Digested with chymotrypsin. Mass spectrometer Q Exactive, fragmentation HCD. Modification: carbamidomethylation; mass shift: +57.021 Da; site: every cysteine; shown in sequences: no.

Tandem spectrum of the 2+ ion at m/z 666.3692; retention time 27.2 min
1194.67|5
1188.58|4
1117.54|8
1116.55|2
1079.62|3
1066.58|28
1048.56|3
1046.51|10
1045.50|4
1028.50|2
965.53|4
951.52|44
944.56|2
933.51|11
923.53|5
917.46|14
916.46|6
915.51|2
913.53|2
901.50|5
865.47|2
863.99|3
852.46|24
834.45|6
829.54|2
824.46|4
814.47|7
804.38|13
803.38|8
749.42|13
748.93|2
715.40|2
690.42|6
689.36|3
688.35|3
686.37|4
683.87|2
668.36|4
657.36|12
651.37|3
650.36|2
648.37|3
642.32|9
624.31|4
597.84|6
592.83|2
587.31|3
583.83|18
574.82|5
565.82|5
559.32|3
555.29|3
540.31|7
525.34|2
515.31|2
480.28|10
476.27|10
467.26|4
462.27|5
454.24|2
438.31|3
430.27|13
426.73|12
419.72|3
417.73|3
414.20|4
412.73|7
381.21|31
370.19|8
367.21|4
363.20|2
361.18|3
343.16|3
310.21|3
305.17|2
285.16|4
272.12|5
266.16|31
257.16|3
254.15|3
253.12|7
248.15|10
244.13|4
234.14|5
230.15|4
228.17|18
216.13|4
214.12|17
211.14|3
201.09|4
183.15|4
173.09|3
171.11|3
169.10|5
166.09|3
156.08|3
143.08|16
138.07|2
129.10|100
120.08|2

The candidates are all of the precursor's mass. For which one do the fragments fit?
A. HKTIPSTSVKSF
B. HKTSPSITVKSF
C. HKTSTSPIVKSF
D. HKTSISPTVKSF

Answer: C (HKTSTSPIVKSF). Match counts for b and y ions: 18 for A, 18 for B, 22 for C and 18 for D.

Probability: 99%
Peak assignments: 166.09 [y1]; 253.12 [y2]; 381.21 [y3]; 480.28 [y4]; 690.42 [y6]; 965.53 [y9]; 1066.58 [y10]; 1194.67 [y11]; 597.84 [y11(2+)]; 266.16 [b2]; 367.21 [b3]; 454.24 [b4]; 555.29 [b5]; 642.32 [b6]; 370.19 [b7(2+)]; 852.46 [b8]; 426.73 [b8(2+)]; 951.52 [b9]; 476.27 [b9(2+)]; 1079.62 [b10]; 540.31 [b10(2+)]; 583.83 [b11(2+)]; 363.20 [y3-18]; 462.27 [y4-18]; 1048.56 [y10-18]; 248.15 [b2-18]; 624.31 [b6-18]; 361.18 [b7-18(2+)]; 834.45 [b8-18]; 417.73 [b8-18(2+)]; 933.51 [b9-18]; 467.26 [b9-18(2+)]; 574.82 [b11-18(2+)]; 824.46 [a8]; 923.53 [a9]; 657.36 [precursor-18(2+)]; 183.15 [PI-28 internal]; 211.14 [PI internal]; 216.13 [KS internal]; 228.17 [VK internal]; 230.15 [KT internal]; 310.21 [PIV internal]; 438.31 [PIVK internal]; 525.34 [PIVKS internal]; 120.08 [Imm-F]